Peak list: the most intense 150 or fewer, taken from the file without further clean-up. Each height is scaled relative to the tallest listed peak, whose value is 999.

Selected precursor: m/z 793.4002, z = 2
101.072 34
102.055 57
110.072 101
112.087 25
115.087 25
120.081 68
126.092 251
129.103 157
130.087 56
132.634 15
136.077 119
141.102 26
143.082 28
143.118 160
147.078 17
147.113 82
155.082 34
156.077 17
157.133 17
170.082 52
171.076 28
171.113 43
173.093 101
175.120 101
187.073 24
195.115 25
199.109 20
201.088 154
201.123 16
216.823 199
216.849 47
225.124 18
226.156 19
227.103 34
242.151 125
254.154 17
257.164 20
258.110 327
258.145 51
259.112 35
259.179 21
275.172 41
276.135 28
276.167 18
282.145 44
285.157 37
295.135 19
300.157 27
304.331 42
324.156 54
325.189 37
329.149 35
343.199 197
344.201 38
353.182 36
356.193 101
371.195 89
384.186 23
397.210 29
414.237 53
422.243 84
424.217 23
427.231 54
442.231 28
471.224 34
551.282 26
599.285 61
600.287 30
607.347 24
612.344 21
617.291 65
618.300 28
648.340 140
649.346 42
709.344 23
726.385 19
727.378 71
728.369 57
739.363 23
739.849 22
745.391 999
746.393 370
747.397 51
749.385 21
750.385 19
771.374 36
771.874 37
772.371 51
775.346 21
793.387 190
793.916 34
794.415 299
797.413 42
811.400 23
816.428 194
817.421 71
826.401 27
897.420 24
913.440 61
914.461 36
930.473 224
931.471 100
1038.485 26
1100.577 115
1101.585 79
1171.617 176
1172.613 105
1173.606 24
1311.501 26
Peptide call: AEGIAK[+86.0004]NAPPEFQK
Confidence: secure
PTMs: malonylation on K6
Formula: C70H108N18O24
Mass error: +4.7 ppm
Explained intensity: 61%
Cleavages seen: 12 of 13
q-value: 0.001
Residues the ladder does not order: A1-E2
Matched peaks: 101.072 (imm Q), 102.055 (imm E), 120.081 (imm F), 129.103 (y1-H2O), 130.087 (y1-NH3), 143.118 (GI-CO internal), 147.113 (y1), 171.113 (GI internal), 173.093 (a2), 187.073 (EG internal), 195.115 (PP internal), 199.109 (PE-CO internal), 201.088 (b2), 227.103 (PE internal), 242.151 (GIA internal), 257.164 (y2-H2O), 258.110 (b3), 258.145 (y2-NH3), 259.112 (b3 13C), 275.172 (y2), 276.135 (FQ internal), 282.145 (EGI-H2O internal), 300.157 (EGI internal), 324.156 (PPE internal), 329.149 (K[+86.0004]N internal), 343.199 (a4), 344.201 (a4 13C), 353.182 (b4-H2O), 371.195 (b4), 414.237 (a5), 422.243 (y3), 424.217 (b5-H2O), 442.231 (b5), 471.224 (AK[+86.0004]NA internal), 551.282 (y4), 599.285 (PPEFQ internal), 600.287 (PPEFQ internal 13C), 648.340 (y5), 649.346 (y5 13C), 727.378 (y6-H2O), 728.369 (y6-NH3), 745.391 (y6), 746.393 (y6 13C), 747.397 (y6 13C2), 816.428 (y7), 817.421 (y7 13C), 913.440 (y8-NH3), 930.473 (y8), 931.471 (y8 13C)

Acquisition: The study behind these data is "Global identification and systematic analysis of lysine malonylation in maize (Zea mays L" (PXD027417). Taxonomy: Zea mays. Proteolysis was carried out with trypsin. Peptides were fragmented with HCD and the spectra were recorded on Q Exactive Plus.